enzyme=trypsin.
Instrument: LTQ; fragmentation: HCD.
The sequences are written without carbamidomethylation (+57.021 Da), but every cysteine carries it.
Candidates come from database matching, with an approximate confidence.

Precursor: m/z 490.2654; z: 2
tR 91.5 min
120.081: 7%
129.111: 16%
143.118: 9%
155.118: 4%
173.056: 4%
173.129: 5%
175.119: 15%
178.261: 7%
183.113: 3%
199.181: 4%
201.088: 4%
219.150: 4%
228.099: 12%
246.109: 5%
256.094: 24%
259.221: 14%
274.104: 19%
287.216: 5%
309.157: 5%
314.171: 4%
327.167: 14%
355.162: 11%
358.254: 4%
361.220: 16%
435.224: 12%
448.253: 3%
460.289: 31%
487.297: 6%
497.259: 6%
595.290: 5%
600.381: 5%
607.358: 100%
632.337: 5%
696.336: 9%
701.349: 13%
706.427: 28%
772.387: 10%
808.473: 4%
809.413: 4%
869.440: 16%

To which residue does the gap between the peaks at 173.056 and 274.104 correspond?
The separation is 101.048, consistent with threonine (T) at residue mass 101.048.

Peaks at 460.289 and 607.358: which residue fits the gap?
gap=147.069; residue=phenylalanine (F); residue mass=147.068

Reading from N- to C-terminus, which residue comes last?
Arginine, written R.

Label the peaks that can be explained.
  175.119 y1
  361.220 y3
  460.289 y4
  607.358 y5
  706.427 y6
  173.056 b2
  274.104 b3
  256.094 b3-H2O
  355.162 b4-H2O
  246.109 a3
  120.081 F immonium

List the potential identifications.
DGTVFVSVR
Assignment confidence: 0.99

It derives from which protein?
Carbamoyl phosphate synthase large chain (carB, Q2K603), residues 1032 to 1040.

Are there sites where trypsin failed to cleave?
None.